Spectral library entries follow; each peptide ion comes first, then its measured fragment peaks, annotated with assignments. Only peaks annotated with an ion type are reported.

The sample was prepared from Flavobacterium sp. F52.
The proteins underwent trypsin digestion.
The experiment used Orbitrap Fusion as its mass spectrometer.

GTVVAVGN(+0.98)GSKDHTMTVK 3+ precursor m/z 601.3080
- 258.147/5 b3
- 329.220/3 y3-H2O
- 357.214/9 b4
- 400.253/3 a5
- 428.250/9 b5
- 509.306/4 b6-H2O
- 543.772/4 b12++
- 552.276/13 y10++
- 579.311/3 y5
- 595.301/4 parent-H2O+++
- 595.636/9 parent-NH3+++
- 609.787/22 y11++
- 629.295/7 y12-H2O++
- 638.301/66 y12++
- 678.829/7 y13-H2O++
- 687.835/52 y13++
- 714.349/13 y14-H2O++
- 716.371/7 y6
- 723.353/100 y14++
- 763.884/6 y15-H2O++
- 772.887/61 y15++
- 773.389/64 y15++ iso1
- 822.420/13 y16++
- 831.400/4 y7
- 1103.546/4 y10
Reliability: 99%

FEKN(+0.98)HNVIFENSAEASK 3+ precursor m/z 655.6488
- 386.176/31 b6++
- 435.706/87 b7++
- 483.220/12 y9-NH3++
- 483.741/6 b8-NH3++
- 491.724/18 y9++
- 492.248/70 b8++
- 505.259/12 y5
- 548.267/7 y10++
- 565.783/18 b9++
- 592.289/15 y6
- 630.307/16 b10++
- 649.643/10 parent-H2O+++
- 649.974/31 parent-NH3+++
- 650.306/47 parent-NH3+++ iso1
- 657.306/18 b5
- 706.333/48 y7
- 723.346/6 y13++
- 771.341/7 b6
- 772.348/8 y14-NH3++
- 780.861/9 y14++
- 835.376/37 y8
- 844.911/14 y15++
- 870.408/18 b7
- 900.427/6 y16-H2O++
- 909.927/13 b16++
- 982.444/100 y9
- 1095.530/15 y10
Reliability: 95%